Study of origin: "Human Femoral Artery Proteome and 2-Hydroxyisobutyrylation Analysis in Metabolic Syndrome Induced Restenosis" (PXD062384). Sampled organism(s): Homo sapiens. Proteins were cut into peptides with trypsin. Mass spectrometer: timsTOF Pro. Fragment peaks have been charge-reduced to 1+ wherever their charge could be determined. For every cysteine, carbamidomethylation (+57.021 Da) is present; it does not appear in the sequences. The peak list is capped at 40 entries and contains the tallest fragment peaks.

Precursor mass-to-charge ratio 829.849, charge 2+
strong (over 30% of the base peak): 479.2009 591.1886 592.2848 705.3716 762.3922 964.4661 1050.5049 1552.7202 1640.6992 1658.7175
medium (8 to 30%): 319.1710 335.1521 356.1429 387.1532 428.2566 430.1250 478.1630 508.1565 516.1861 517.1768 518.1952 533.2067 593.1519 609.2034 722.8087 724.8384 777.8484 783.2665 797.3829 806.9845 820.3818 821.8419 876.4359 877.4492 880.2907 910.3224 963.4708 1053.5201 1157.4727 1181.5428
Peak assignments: y3 +SGR 319.1710; y4 +C 479.2009; y5 +L 592.2848; y6 +L 705.3716; y7 +G 762.3922; y8 +N 876.4359; y9 +S 963.4708; y10 +S 1050.5049; y11 +M 1181.5428; b4 478.1630; b5 +M 609.2034; b7 +SS 783.2665; b5-H2O 591.1886; b8-NH3 880.2907; int DTCM 508.1565; y9 iso1 964.4661
Top hit: TDTCMSSNGLLCSGR (confidence 99%)
Molecular formula: C62H107N21O26S3 | Monoisotopic mass: 1657.6858 Da | Matched intensity: 58% | Protein match: Integrin beta-3 (ITGB3, P05106) | Residues: 590-604 | Species: Homo sapiens | Neutral mass: 1657.683 Da